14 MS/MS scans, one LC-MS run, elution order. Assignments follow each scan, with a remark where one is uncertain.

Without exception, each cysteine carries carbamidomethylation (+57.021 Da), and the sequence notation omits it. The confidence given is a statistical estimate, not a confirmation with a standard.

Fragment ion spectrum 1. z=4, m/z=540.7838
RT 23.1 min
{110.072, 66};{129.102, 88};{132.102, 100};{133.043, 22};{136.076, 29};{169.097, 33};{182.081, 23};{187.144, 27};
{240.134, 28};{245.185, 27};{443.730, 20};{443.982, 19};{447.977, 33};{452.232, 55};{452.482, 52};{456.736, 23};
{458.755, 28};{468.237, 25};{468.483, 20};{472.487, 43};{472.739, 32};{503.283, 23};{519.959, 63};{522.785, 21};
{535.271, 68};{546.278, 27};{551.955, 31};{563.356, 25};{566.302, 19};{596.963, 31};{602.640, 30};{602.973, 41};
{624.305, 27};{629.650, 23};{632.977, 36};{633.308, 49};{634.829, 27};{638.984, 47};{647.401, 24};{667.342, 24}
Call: KRCKETIQSHKEQCTLL at M+1
Confidence: high
Could also be: n/a
Molecular formula: C89H155N29O29S2 | Intensity explained: 27% | Bond coverage: 7 of 16 | Observed mass: 2159.106 Da (M+1 peak)
Explained peaks: 110.072 -> H immonium, 132.102 -> y1, 133.043 -> C(cam) immonium, 245.185 -> y2, 458.755 -> b7²⁺, 522.785 -> b8²⁺, 551.955 -> b13³⁺, 566.302 -> b9²⁺, 634.829 -> b10²⁺, 638.984 -> b15³⁺

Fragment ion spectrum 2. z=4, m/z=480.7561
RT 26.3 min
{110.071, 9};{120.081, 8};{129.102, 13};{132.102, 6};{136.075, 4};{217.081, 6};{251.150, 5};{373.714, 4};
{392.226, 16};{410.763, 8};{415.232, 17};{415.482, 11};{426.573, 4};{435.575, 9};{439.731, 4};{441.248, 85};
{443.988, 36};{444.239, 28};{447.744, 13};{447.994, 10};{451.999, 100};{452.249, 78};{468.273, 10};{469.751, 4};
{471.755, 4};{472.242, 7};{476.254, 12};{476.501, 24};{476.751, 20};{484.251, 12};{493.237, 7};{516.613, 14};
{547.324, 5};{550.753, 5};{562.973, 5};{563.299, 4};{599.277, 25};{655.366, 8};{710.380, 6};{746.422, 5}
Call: DTRPETREDRTKRLF
Confidence: high
Could also be: n/a
Molecular formula: C80H134N28O27 | Intensity explained: 63% | Bond coverage: 6 of 14 | Observed mass: 1918.995 Da | Cleavage: one end was not made by the enzyme
Explained peaks: 120.081 -> F immonium, 217.081 -> b2, 410.763 -> y6²⁺, 441.248 -> y10³⁺, 451.999 -> y14⁴⁺, 452.249 -> y14⁴⁺ isotope, 468.273 -> y7²⁺, 476.254 -> precursor-H2O⁴⁺, 476.501 -> precursor-NH3⁴⁺, 476.751 -> precursor-NH3⁴⁺ isotope, 484.251 -> internal TRPE, 493.237 -> b8²⁺, 516.613 -> y12³⁺, 550.753 -> b9²⁺, 599.277 -> b5

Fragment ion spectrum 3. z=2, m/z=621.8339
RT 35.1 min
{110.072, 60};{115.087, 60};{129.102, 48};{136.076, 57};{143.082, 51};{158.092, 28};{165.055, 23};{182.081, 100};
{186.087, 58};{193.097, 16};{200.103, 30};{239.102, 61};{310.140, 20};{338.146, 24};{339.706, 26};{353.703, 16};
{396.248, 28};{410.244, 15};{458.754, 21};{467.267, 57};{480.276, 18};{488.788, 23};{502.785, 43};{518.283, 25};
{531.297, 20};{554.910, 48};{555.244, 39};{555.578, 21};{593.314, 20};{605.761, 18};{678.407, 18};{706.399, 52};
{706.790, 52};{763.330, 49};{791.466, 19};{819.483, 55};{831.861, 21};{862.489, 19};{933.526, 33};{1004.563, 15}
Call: AAGAKHGLINAGY
Confidence: very high
Could also be: n/a
Molecular formula: C55H87N17O16 | Intensity explained: 65% | Bond coverage: 8 of 12 | Observed mass: 1241.653 Da | Cleavage: one end was not made by the enzyme
Explained peaks: 110.072 -> H immonium, 115.087 -> a2, 136.076 -> Y immonium, 143.082 -> b2, 158.092 -> internal NA-CO, 182.081 -> y1, 186.087 -> internal NA, 200.103 -> b3, 239.102 -> y2, 310.140 -> y3, 353.703 -> b8²⁺, 410.244 -> b9²⁺, 458.754 -> b10-NH3²⁺, 467.267 -> b10²⁺, 502.785 -> b11²⁺, 518.283 -> b6-H2O, 531.297 -> b12²⁺, 593.314 -> b7, 678.407 -> a8, 706.399 -> b8, 819.483 -> b9, 933.526 -> b10, 1004.563 -> b11

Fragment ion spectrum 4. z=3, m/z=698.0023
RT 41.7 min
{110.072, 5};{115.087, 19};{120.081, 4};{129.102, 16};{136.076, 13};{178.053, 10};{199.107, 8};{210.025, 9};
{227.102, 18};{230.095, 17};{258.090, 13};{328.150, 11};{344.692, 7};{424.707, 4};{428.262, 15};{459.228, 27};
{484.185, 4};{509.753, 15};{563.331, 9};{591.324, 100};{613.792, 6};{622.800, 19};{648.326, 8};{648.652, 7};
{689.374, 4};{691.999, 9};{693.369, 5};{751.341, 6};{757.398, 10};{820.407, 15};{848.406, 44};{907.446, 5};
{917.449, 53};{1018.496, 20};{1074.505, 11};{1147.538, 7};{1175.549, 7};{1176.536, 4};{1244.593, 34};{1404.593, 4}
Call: RASLYPCPETPQERKEM
Confidence: very high
Could also be: n/a
Molecular formula: C88H142N26O29S2 | Intensity explained: 83% | Bond coverage: 8 of 16 | Observed mass: 2090.985 Da | Cleavage: one end was not made by the enzyme
Explained peaks: 136.076 -> Y immonium, 199.107 -> internal TP, 227.102 -> internal PE, 230.095 -> internal PC-CO, 258.090 -> internal PC, 328.150 -> internal PET, 344.692 -> b6²⁺, 424.707 -> b7²⁺, 428.262 -> b4, 459.228 -> y7²⁺, 484.185 -> internal PCPE, 509.753 -> y8²⁺, 563.331 -> a5, 591.324 -> b5, 613.792 -> y10-H2O²⁺, 622.800 -> y10²⁺, 691.999 -> precursor-H2O³⁺, 751.341 -> y12²⁺, 820.407 -> a7, 848.406 -> b7, 907.446 -> b15²⁺, 917.449 -> y7, 1018.496 -> y8, 1074.505 -> b9, 1147.538 -> y9, 1175.549 -> b10, 1244.593 -> y10

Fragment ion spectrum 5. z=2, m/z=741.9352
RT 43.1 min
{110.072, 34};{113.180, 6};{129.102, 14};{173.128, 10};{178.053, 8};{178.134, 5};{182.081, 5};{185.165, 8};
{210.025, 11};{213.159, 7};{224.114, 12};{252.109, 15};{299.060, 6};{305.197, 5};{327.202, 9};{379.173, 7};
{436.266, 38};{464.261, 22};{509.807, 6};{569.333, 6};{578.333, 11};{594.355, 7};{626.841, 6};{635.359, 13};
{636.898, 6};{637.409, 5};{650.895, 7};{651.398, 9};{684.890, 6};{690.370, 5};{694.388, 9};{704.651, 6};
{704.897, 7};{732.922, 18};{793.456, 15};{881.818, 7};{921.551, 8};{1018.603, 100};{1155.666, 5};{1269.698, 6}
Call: IVNHPKVGRVSIY at M+1
Confidence: very high
Could also be: n/a
Molecular formula: C68H112N20O17 | Intensity explained: 79% | Bond coverage: 9 of 12 | Observed mass: 1481.856 Da (M+1 peak)
Explained peaks: 110.072 -> H immonium, 182.081 -> y1, 185.165 -> a2, 213.159 -> b2, 224.114 -> internal NH-CO, 252.109 -> internal NH, 327.202 -> b3, 436.266 -> a4, 464.261 -> b4, 509.807 -> y9²⁺, 569.333 -> y10-H2O²⁺, 578.333 -> y10²⁺, 594.355 -> b11²⁺, 626.841 -> y11-NH3²⁺, 635.359 -> y11²⁺, 637.409 -> internal PKVGRV, 650.895 -> b12²⁺, 651.398 -> b12²⁺ isotope, 684.890 -> y12²⁺, 694.388 -> y6, 732.922 -> precursor-NH3²⁺, 793.456 -> y7, 921.551 -> y8, 1018.603 -> y9, 1155.666 -> y10, 1269.698 -> y11

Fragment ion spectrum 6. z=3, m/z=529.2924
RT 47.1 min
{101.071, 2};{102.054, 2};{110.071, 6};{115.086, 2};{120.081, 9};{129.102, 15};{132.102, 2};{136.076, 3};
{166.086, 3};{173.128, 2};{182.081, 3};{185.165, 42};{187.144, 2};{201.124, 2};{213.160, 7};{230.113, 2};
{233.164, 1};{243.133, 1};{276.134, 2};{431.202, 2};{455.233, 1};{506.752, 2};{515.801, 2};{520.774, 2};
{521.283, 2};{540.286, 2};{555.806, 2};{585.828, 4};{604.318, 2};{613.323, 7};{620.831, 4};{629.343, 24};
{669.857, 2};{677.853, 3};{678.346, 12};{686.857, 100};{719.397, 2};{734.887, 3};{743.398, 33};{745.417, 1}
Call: VIDSIVRQSRHQF at M+1
Confidence: very high
Could also be: n/a
Molecular formula: C69H113N23O20 | Intensity explained: 82% | Bond coverage: 6 of 12 | Observed mass: 1584.855 Da (M+1 peak)
Explained peaks: 101.071 -> Q immonium, 110.071 -> H immonium, 120.081 -> F immonium, 166.086 -> y1, 173.128 -> internal SI-CO, 185.165 -> a2, 201.124 -> internal SI, 213.160 -> b2, 276.134 -> y2-H2O, 431.202 -> y3, 520.774 -> y8-NH3²⁺, 585.828 -> y9²⁺, 620.831 -> y10-NH3²⁺, 629.343 -> y10²⁺, 677.853 -> y11-H2O²⁺, 678.346 -> y11-NH3²⁺, 686.857 -> y11²⁺, 734.887 -> y12-NH3²⁺, 743.398 -> y12²⁺

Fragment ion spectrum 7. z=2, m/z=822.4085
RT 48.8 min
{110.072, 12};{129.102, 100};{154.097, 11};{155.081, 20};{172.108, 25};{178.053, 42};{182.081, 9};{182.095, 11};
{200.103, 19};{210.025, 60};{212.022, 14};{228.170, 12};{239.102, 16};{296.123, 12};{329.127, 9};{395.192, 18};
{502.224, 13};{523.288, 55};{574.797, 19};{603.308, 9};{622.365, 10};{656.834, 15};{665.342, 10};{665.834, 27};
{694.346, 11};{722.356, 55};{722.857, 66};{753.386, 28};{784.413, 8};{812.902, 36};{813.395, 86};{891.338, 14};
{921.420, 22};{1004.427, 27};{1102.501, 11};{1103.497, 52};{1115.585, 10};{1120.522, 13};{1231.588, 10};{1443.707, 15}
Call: QAPACHENLVKVGGY at M+1
Confidence: very high
Could also be: n/a
Molecular formula: C71H111N21O22S | Intensity explained: 65% | Bond coverage: 7 of 14 | Observed mass: 1642.802 Da (M+1 peak)
Explained peaks: 110.072 -> H immonium, 172.108 -> a2, 182.081 -> y1, 182.095 -> b2-H2O, 200.103 -> b2, 228.170 -> internal VK, 239.102 -> y2, 296.123 -> y3, 329.127 -> internal PAC, 395.192 -> y4, 502.224 -> b9-H2O²⁺, 523.288 -> y5, 665.342 -> b12-H2O²⁺, 665.834 -> b12-NH3²⁺, 694.346 -> b13-NH3²⁺, 722.356 -> y13²⁺, 722.857 -> b14-NH3²⁺, 812.902 -> precursor-H2O²⁺, 813.395 -> precursor-NH3²⁺, 891.338 -> b8-NH3, 1004.427 -> b9-NH3, 1102.501 -> b10-H2O, 1103.497 -> b10-NH3, 1115.585 -> y10, 1120.522 -> b10, 1231.588 -> b11-NH3, 1443.707 -> y13

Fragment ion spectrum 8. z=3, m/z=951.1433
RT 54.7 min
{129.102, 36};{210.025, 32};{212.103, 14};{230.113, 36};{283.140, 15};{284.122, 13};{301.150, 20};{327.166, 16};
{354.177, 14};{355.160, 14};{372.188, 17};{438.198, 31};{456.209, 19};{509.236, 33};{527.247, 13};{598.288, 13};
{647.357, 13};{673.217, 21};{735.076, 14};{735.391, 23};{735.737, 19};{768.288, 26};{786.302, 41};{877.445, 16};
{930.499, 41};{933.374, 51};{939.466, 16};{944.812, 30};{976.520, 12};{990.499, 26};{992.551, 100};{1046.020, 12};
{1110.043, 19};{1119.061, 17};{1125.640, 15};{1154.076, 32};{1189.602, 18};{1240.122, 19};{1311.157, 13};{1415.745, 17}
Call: QTAATAAQQGGQANHPTAAVVTEKQQML at M+1
Confidence: high
Could also be: n/a
Molecular formula: C118H196N38O42S | Intensity explained: 44% | Bond coverage: 10 of 27 | Observed mass: 2850.408 Da (M+1 peak)
Explained peaks: 212.103 -> b2-H2O, 230.113 -> b2, 283.140 -> b3-H2O, 284.122 -> b3-NH3, 301.150 -> b3, 354.177 -> b4-H2O, 355.160 -> b4-NH3, 372.188 -> b4, 456.209 -> b5-NH3, 527.247 -> b6-NH3, 598.288 -> b7-NH3, 647.357 -> y5, 877.445 -> y7, 944.812 -> precursor-H2O³⁺, 976.520 -> y8, 990.499 -> y19²⁺, 1046.020 -> y20-NH3²⁺, 1110.043 -> y21-NH3²⁺, 1154.076 -> y22²⁺, 1189.602 -> y23²⁺, 1240.122 -> y24²⁺, 1311.157 -> y26²⁺, 1415.745 -> y13

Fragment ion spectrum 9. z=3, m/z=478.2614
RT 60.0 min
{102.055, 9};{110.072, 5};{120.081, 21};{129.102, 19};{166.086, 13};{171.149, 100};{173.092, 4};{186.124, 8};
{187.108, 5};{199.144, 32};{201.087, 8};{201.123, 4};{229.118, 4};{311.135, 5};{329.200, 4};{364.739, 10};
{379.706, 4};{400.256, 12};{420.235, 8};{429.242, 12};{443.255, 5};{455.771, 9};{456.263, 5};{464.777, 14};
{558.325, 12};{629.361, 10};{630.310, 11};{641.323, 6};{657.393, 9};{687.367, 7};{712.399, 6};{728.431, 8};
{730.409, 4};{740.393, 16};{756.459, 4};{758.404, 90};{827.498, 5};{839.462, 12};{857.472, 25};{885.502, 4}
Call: NVLVDKETRMNL at M+1
Confidence: low
Could also be: TIVLMAEVQLDSL at M+1 - very low
More than one peptide fits the precursor and some of the fragments.
Observed mass: 1431.762 Da (M+1 peak)
Explained peaks, taking the likeliest candidate: 102.055 -> E immonium, 186.124 -> a2, 229.118 -> y2-NH3

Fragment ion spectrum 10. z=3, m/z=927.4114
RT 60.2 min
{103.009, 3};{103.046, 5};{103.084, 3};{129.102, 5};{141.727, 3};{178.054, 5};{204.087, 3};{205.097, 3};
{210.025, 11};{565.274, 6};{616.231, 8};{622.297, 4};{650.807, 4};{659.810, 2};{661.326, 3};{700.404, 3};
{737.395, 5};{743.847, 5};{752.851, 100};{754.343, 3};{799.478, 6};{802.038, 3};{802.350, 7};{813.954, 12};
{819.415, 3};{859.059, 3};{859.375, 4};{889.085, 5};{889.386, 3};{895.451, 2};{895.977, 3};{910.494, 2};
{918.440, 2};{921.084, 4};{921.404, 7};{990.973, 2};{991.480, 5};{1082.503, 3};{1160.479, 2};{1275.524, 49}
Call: DRDNDGWLTSDPRKQCSKEDGGGW at M+1
Confidence: low
Could also be: n/a
Observed mass: 2779.212 Da (M+1 peak)
Explained peaks: 205.097 -> y1, 616.231 -> b5, 743.847 -> y13-H2O²⁺, 752.851 -> y13²⁺, 921.084 -> precursor-H2O³⁺, 921.404 -> precursor-NH3³⁺, 1082.503 -> y19²⁺, 1275.524 -> b11

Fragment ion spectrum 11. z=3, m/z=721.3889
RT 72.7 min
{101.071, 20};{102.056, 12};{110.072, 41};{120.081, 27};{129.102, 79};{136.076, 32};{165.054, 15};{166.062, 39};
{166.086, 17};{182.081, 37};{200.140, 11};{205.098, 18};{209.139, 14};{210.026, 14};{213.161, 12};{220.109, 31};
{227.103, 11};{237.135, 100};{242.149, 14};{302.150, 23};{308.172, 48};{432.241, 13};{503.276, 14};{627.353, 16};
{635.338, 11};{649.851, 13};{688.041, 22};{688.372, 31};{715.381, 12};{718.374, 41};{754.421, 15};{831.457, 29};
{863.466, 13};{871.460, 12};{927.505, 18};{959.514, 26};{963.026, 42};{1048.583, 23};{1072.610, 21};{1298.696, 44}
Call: VHALGEKQPELQISERDVL at M+1
Confidence: high
Could also be: n/a
Molecular formula: C94H157N27O31 | Intensity explained: 58% | Bond coverage: 8 of 18 | Observed mass: 2161.145 Da (M+1 peak)
Explained peaks: 101.071 -> Q immonium, 102.056 -> E immonium, 110.072 -> H immonium, 209.139 -> a2, 213.161 -> y2-H2O, 227.103 -> internal PE, 237.135 -> b2, 242.149 -> internal LQ, 308.172 -> b3, 432.241 -> b8²⁺, 649.851 -> y11²⁺, 688.041 -> y18³⁺, 688.372 -> y18³⁺ isotope, 715.381 -> precursor-NH3³⁺, 718.374 -> y6, 831.457 -> y7, 863.466 -> b8, 927.505 -> y16²⁺, 959.514 -> y8, 963.026 -> y17²⁺, 1072.610 -> y9, 1298.696 -> y11

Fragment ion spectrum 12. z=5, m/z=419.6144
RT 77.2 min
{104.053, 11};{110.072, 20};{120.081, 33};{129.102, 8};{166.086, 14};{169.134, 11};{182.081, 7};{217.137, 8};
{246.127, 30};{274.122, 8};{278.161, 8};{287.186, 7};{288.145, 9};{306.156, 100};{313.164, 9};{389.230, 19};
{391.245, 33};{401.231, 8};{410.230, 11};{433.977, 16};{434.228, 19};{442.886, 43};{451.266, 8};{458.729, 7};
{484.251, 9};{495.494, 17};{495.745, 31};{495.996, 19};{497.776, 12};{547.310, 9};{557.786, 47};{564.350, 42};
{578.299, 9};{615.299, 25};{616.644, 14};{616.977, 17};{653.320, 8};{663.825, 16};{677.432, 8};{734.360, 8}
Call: LMDLRHPDFRESSRVSF at M+2
Confidence: high
Could also be: n/a
Molecular formula: C91H142N28O27S | Intensity explained: 36% | Bond coverage: 7 of 16 | Observed mass: 2093.036 Da (M+2 peak)
Explained peaks: 104.053 -> M immonium, 110.072 -> H immonium, 120.081 -> F immonium, 166.086 -> y1, 217.137 -> a2, 442.886 -> y11³⁺, 484.251 -> y8²⁺, 557.786 -> y9²⁺, 578.299 -> y14³⁺, 615.299 -> y10²⁺, 616.644 -> y15³⁺, 616.977 -> y15³⁺ isotope, 663.825 -> y11²⁺

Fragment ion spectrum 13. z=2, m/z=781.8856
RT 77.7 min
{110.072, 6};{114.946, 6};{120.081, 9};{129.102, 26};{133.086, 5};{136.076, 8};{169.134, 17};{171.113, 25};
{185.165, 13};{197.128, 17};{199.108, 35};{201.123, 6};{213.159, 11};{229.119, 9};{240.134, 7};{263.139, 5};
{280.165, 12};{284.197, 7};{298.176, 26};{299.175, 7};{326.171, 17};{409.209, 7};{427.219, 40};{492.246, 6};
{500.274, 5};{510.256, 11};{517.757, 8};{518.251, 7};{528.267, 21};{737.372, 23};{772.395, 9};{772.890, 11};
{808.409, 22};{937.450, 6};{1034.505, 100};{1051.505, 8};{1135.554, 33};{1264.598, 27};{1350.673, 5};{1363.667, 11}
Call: TPVETPEAPNRGFF at M+1
Confidence: very high
Could also be: n/a
Molecular formula: C71H104N18O22 | Intensity explained: 77% | Bond coverage: 7 of 13 | Observed mass: 1561.757 Da (M+1 peak)
Explained peaks: 120.081 -> F immonium, 169.134 -> internal PV-CO, 171.113 -> a2, 197.128 -> internal PV, 199.108 -> b2, 201.123 -> internal VE-CO, 229.119 -> internal VE, 280.165 -> b3-H2O, 298.176 -> b3, 326.171 -> internal PVE, 409.209 -> b4-H2O, 427.219 -> b4, 500.274 -> a5, 510.256 -> b5-H2O, 517.757 -> y9²⁺, 528.267 -> b5, 737.372 -> y6, 808.409 -> y7, 937.450 -> y8, 1034.505 -> y9, 1135.554 -> y10, 1264.598 -> y11, 1363.667 -> y12

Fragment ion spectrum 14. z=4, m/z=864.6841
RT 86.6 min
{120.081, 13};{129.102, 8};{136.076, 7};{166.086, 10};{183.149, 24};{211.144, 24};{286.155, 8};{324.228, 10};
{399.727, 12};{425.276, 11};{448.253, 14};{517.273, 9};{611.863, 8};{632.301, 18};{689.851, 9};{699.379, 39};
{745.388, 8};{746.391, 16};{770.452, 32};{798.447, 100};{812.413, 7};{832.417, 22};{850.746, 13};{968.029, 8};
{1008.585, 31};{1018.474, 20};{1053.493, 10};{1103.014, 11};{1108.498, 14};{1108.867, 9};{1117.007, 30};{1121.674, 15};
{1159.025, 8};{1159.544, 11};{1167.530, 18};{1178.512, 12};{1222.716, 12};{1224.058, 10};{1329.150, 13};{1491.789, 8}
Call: RTDIVGGVPIITPTQKEEVNECGESIDRN(+0.98)NL at M+1
Confidence: low
Could also be: RTDIVGGVPIITPTQKEEVNECGESIDRNN(+0.98)L at M+1 - low
Observed mass: 3454.707 Da (M+1 peak)
Explained peaks, taking the likeliest candidate: 183.149 -> internal PI-CO, 211.144 -> internal PI, 324.228 -> internal PII, 399.727 -> b8²⁺, 425.276 -> internal PIIT, 448.253 -> b9²⁺, 517.273 -> y4, 611.863 -> b12²⁺, 632.301 -> y5, 699.379 -> b7, 745.388 -> y6, 746.391 -> y6 isotope, 770.452 -> a8, 798.447 -> b8, 832.417 -> y7, 968.029 -> b18²⁺, 1008.585 -> b10, 1018.474 -> y9, 1108.498 -> y19-NH3²⁺, 1117.007 -> y19²⁺, 1121.674 -> b11, 1159.025 -> y20-NH3²⁺, 1167.530 -> y20²⁺, 1178.512 -> y10, 1222.716 -> b12, 1329.150 -> y23²⁺

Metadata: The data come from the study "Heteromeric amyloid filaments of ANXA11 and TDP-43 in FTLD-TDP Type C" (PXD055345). In terms of species, the sample is from Homo sapiens. The sample: material: prefrontal cortex, sarkosyl-insoluble filament extract; clinical group: FTLD-TDP type C; extract: sarkosyl-insoluble, chymotrypsin digest; fraction: 3. The proteins underwent chymotrypsin digestion. Measured on Q Exactive Plus (HCD).